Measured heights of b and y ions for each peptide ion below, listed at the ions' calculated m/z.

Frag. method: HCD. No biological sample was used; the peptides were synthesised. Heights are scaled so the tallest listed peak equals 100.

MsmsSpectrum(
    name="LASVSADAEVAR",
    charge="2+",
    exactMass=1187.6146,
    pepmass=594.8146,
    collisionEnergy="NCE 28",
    mzs=np.array([175.119, 185.128, 246.156, 272.160, 345.224, 371.229, 409.704, 458.261, 459.238, 474.267, 502.754, 538.273, 545.304, 660.331, 731.368, 818.400, 917.469, 1004.501, 1075.538]),
    intensities=np.array([3, 24, 3, 18, 3, 3, 2, 2, 2, 4, 2, 1, 13, 22, 27, 100, 15, 44, 7]),
    annotation=["y1", "b2", "y2", "b3", "y3", "b4", "y8(2+)", "b5", "y9(2+)", "y4", "y10(2+)", "y11(2+)", "y5", "y6", "y7", "y8", "y9", "y10", "y11"]
)

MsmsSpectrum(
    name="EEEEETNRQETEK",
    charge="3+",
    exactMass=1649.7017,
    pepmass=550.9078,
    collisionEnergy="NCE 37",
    mzs=np.array([147.113, 259.092, 276.155, 377.203, 452.728, 503.252, 567.773, 632.294, 634.304, 696.815, 761.337, 904.448, 1005.496, 1134.539]),
    intensities=np.array([73, 45, 32, 52, 38, 95, 100, 96, 7, 68, 9, 7, 16, 12]),
    annotation=["y1", "b2", "y2", "y3", "y7(2+)", "y8(2+)", "y9(2+)", "y10(2+)", "y5", "y11(2+)", "y12(2+)", "y7", "y8", "y9"]
)

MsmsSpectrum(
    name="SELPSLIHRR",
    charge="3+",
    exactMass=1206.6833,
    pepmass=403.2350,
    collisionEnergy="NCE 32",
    mzs=np.array([175.119, 217.082, 291.185, 331.220, 347.727, 391.243, 439.770, 468.279, 496.312, 560.833, 581.363, 781.479, 878.532]),
    intensities=np.array([20, 36, 2, 2, 4, 12, 100, 4, 40, 5, 2, 3, 1]),
    annotation=["y1", "b2", "y4(2+)", "y2", "y5(2+)", "y6(2+)", "y7(2+)", "y3", "y8(2+)", "y9(2+)", "y4", "y6", "y7"]
)

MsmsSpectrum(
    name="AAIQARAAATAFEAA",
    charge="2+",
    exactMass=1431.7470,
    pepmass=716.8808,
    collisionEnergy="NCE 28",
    mzs=np.array([143.081, 161.092, 256.166, 290.135, 384.224, 412.741, 437.203, 455.261, 463.264, 498.783, 508.240, 572.317, 609.288, 611.362, 636.838, 672.357, 682.399, 753.437, 824.474, 925.521, 996.559, 1049.537, 1143.627, 1272.670]),
    intensities=np.array([2, 22, 6, 11, 5, 5, 10, 4, 35, 37, 5, 35, 4, 7, 32, 14, 10, 33, 39, 33, 100, 5, 42, 19]),
    annotation=["b2", "y2", "b3", "y3", "b4", "b9(2+)", "y4", "b5", "b10(2+)", "b11(2+)", "y5", "b12(2+)", "y6", "b6", "b13(2+)", "b14(2+)", "b7", "b8", "b9", "b10", "b11", "y11", "b12", "b13"]
)

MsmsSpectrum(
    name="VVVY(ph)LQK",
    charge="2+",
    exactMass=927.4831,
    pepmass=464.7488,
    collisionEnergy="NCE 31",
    mzs=np.array([147.113, 199.144, 275.171, 298.213, 365.680, 388.255, 415.215, 541.242, 631.285, 730.354, 829.422]),
    intensities=np.array([6, 32, 11, 1, 5, 14, 3, 1, 28, 100, 22]),
    annotation=["y1", "b2", "y2", "b3", "y5(2+)", "y3", "y6(2+)", "b4", "y4", "y5", "y6"]
)

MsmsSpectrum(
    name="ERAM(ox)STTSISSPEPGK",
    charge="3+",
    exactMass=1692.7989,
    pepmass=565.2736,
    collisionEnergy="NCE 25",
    mzs=np.array([147.113, 204.134, 264.145, 301.187, 307.661, 346.655, 351.177, 397.179, 407.719, 430.230, 440.695, 451.235, 497.237, 501.759, 504.223, 527.282, 540.753, 584.269, 591.255, 614.314, 692.303, 697.317, 701.346, 793.351, 814.430, 880.383, 901.463, 993.467, 1002.510, 1080.499, 1167.531]),
    intensities=np.array([1, 1, 6, 32, 4, 3, 3, 2, 3, 2, 5, 2, 3, 1, 4, 36, 9, 1, 3, 29, 9, 1, 100, 14, 13, 29, 16, 8, 6, 2, 2]),
    annotation=["y1", "y2", "y5(2+)", "y3", "y6(2+)", "b6(2+)", "y7(2+)", "b7(2+)", "y8(2+)", "y4", "b8(2+)", "y9(2+)", "b9(2+)", "y10(2+)", "b4", "y5", "b10(2+)", "b11(2+)", "b5", "y6", "b6", "b13(2+)", "y7", "b7", "y8", "b8", "y9", "b9", "y10", "b10", "b11"]
)